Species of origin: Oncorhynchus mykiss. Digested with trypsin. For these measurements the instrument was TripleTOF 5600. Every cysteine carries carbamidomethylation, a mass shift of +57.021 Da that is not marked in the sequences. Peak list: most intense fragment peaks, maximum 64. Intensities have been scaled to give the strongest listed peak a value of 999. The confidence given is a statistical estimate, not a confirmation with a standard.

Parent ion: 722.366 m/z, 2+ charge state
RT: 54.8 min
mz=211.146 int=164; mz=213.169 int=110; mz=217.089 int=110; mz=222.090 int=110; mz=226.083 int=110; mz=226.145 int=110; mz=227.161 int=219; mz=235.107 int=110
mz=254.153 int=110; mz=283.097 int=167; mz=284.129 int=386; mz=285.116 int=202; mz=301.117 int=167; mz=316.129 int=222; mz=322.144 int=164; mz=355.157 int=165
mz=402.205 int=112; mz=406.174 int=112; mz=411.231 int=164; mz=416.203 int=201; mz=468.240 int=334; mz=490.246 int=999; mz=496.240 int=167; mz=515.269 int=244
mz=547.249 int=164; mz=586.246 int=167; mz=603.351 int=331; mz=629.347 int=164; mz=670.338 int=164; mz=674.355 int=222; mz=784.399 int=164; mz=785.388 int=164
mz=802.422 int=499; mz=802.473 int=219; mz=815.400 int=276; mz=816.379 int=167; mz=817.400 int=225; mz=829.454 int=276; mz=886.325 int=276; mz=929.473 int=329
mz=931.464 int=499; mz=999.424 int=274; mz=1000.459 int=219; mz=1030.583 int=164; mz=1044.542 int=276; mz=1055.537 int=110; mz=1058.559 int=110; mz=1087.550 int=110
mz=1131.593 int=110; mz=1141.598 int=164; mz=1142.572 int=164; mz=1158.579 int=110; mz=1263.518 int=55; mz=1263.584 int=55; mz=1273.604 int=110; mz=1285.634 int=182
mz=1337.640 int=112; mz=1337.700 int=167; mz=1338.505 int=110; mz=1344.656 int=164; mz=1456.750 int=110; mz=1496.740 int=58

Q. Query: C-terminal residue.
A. R, arginine.

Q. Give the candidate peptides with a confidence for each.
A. VGENLEQALPSMR (0.99)

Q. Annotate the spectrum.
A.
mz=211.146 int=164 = n/a; mz=213.169 int=110 = n/a; mz=217.089 int=110 = n/a; mz=222.090 int=110 = n/a; mz=226.083 int=110 = n/a; mz=226.145 int=110 = n/a; mz=227.161 int=219 = n/a; mz=235.107 int=110 = n/a
mz=254.153 int=110 = n/a; mz=283.097 int=167 = n/a; mz=284.129 int=386 = n/a; mz=285.116 int=202 = n/a; mz=301.117 int=167 = n/a; mz=316.129 int=222 = n/a; mz=322.144 int=164 = n/a; mz=355.157 int=165 = n/a
mz=402.205 int=112 = n/a; mz=406.174 int=112 = n/a; mz=411.231 int=164 = n/a; mz=416.203 int=201 = n/a; mz=468.240 int=334 = n/a; mz=490.246 int=999 = y4; mz=496.240 int=167 = b5-NH3; mz=515.269 int=244 = n/a
mz=547.249 int=164 = n/a; mz=586.246 int=167 = n/a; mz=603.351 int=331 = n/a; mz=629.347 int=164 = n/a; mz=670.338 int=164 = n/a; mz=674.355 int=222 = y6; mz=784.399 int=164 = y7-H2O; mz=785.388 int=164 = y7-NH3
mz=802.422 int=499 = y7; mz=802.473 int=219 = n/a; mz=815.400 int=276 = n/a; mz=816.379 int=167 = n/a; mz=817.400 int=225 = n/a; mz=829.454 int=276 = n/a; mz=886.325 int=276 = n/a; mz=929.473 int=329 = n/a
mz=931.464 int=499 = y8; mz=999.424 int=274 = n/a; mz=1000.459 int=219 = n/a; mz=1030.583 int=164 = n/a; mz=1044.542 int=276 = y9; mz=1055.537 int=110 = n/a; mz=1058.559 int=110 = n/a; mz=1087.550 int=110 = n/a
mz=1131.593 int=110 = n/a; mz=1141.598 int=164 = n/a; mz=1142.572 int=164 = n/a; mz=1158.579 int=110 = y10; mz=1263.518 int=55 = n/a; mz=1263.584 int=55 = n/a; mz=1273.604 int=110 = n/a; mz=1285.634 int=182 = n/a
mz=1337.640 int=112 = n/a; mz=1337.700 int=167 = n/a; mz=1338.505 int=110 = n/a; mz=1344.656 int=164 = y12; mz=1456.750 int=110 = n/a; mz=1496.740 int=58 = n/a

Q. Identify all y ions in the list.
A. y4, y6, y7, y8, y9, y10 and y12.

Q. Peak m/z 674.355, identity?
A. m/z 674.355 is labelled y6, which refers to the last 6 residues (ALPSMR), charge 1+.

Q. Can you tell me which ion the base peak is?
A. m/z 490.246 is y4: the last 4 residues (PSMR), charge 1+.